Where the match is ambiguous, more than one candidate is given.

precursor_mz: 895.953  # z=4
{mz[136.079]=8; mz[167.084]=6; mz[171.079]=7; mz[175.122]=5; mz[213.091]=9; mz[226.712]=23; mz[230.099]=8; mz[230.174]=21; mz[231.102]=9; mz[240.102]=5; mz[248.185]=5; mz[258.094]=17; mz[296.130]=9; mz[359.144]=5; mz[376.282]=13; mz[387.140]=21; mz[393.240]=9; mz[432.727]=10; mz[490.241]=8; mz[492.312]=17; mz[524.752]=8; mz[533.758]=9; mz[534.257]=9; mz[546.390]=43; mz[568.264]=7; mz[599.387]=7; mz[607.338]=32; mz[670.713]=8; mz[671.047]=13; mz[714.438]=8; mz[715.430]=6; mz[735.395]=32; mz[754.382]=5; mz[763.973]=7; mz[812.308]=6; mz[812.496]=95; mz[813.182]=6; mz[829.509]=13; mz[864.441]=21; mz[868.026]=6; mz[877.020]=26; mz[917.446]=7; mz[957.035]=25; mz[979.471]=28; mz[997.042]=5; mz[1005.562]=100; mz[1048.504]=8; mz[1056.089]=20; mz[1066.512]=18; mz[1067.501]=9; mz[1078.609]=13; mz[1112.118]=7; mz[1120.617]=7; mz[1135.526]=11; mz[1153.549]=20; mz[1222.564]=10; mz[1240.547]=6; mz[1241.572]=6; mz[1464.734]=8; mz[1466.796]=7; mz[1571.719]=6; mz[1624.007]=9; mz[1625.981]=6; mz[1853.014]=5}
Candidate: (+229.16)-YVDQEDSSSTETPC(+57.02)EPVTEIVRPADGLK(+229.16) [0.99]
Elemental formula: C147[13C]8H248N36[15N]2O56S; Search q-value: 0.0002; Neutral mass: 3579.783 Da; Residues whose order the peaks leave open: S9-T10, T18-E19, I20-R22, P23-D25, G26-L27
Fragment assignments: imm Y 136.079, internal TE-H2O 213.091, internal PC(+57.02)-CO 230.099, tag ion 230.174, internal TE 231.102, internal PC(+57.02) 258.094, internal TPC(+57.02) 359.144, y1 376.282, internal PC(+57.02)E 387.140, b1 393.240, b2 492.312, y3 546.390, y9^2 599.387, b3 607.338, y16^3 670.713, y16^3 isotope 671.047, y11^2 714.438, y5-NH3 715.430, b4 735.395, y12^2 763.973, y13^2 812.496, y6 829.509, b5 864.441, y14-H2O^2 868.026, y14^2 877.020, y15^2 957.035, b6 979.471, y16-NH3^2 997.042, y16^2 1005.562, b7-H2O 1048.504, y17^2 1056.089, b7 1066.512, b7 isotope 1067.501, y18^2 1120.617, b8-H2O 1135.526, b8 1153.549, b9-H2O 1222.564, b12 1571.719, y13 1624.007

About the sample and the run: Origin (species): Arabidopsis thaliana. Sample conditions: material: whole seedlings. Protein cleavage by trypsin. The instrument in this experiment was Q Exactive; ions were fragmented by HCD.